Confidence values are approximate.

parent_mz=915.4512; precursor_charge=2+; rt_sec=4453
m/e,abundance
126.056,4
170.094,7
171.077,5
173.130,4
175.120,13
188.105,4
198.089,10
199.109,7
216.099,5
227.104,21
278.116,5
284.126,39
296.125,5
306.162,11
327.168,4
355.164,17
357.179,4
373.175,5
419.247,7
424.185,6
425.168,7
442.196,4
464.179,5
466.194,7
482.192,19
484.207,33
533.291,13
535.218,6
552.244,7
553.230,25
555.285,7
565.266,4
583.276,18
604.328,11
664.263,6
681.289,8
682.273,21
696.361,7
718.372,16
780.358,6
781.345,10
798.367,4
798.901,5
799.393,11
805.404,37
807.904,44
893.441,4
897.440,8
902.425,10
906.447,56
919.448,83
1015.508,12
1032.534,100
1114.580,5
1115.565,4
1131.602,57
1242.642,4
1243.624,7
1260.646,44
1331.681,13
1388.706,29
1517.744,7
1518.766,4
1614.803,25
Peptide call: QSPEGAEVLNSNANLMR [99%]
Modified residues: none; Chemical formula: C74H124N24O28S; Theoretical neutral mass: 1828.8738 Da; Precursor mass error: +7.7 ppm; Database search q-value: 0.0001
Fragment matches: y1 = 175.120; y2 = 306.162; y3 = 419.247; y4 = 533.291; y5 = 604.328; y6 = 718.372; y7 = 805.404; y8 = 919.448; y9 = 1032.534; y10 = 1131.602; y11 = 1260.646; y12 = 1331.681; y13 = 1388.706; y14 = 1517.744; y15 = 1614.803; y15^2 = 807.904; b2 = 216.099; b4 = 442.196; b8 = 798.367; y8-17 = 902.425; y9-17 = 1015.508; y10-17 = 1114.580; y11-18 = 1242.642; y11-17 = 1243.624; y15-18^2 = 798.901; y15-17^2 = 799.393; b2-18 = 198.089; b3-17 = 296.125; b4-18 = 424.185; b4-17 = 425.168; b5-17 = 482.192; b6-18 = 552.244; b6-17 = 553.230; b7-18 = 681.289; b7-17 = 682.273; b8-18 = 780.358; b8-17 = 781.345; b9-18 = 893.441; a2 = 188.105; parent-18^2 = 906.447; int. PE-28 = 199.109; int. PE = 227.104; int. PEG = 284.126; int. PEGA = 355.164; int. GAEV = 357.179; int. PEGAE = 484.207; int. PEGAEV = 583.276

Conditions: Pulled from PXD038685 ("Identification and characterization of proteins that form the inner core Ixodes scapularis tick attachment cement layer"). Species listed for the study: Ixodes scapularis and Oryctolagus cuniculus. Experimental condition: extract: urea protein extract, trypsin digest. Protein digestion was performed with trypsin. Run on Q Exactive HF.